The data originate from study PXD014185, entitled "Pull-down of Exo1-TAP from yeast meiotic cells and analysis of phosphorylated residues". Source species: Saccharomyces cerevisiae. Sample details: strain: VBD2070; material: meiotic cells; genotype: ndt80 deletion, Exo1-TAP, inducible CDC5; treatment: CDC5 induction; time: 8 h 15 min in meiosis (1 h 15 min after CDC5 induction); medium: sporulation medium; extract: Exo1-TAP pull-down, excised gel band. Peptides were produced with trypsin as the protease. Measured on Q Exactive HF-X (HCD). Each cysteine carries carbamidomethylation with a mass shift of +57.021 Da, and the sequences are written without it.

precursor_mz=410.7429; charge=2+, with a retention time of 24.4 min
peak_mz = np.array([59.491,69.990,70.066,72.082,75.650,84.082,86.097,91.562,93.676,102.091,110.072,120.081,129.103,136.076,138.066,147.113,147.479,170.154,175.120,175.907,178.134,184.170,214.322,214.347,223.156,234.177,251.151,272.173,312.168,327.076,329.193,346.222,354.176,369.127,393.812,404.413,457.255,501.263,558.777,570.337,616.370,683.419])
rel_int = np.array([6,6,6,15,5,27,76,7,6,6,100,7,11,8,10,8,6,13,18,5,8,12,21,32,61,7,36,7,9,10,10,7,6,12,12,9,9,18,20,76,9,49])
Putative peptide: HLLQGPR
How sure: 99%
Formula: C36H61N13O9 | Monoisotopic mass: 819.4715 Da | Precursor error: -0.3 ppm | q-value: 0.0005 | Source protein: Protein TMA108 (TMA108, P40462) | Protein positions: 726-732 | Observed mass: 819.471 Da
Peak annotations: 70.07 = immonium P | 86.10 = immonium L/I | 110.07 = immonium H | 175.12 = y1 | 223.16 = a2 | 251.15 = b2 | 272.17 = y2 | 312.17 = y3-NH3 | 329.19 = y3 | 346.22 = b3-H2O | 457.26 = y4 | 570.34 = y5 | 683.42 = y6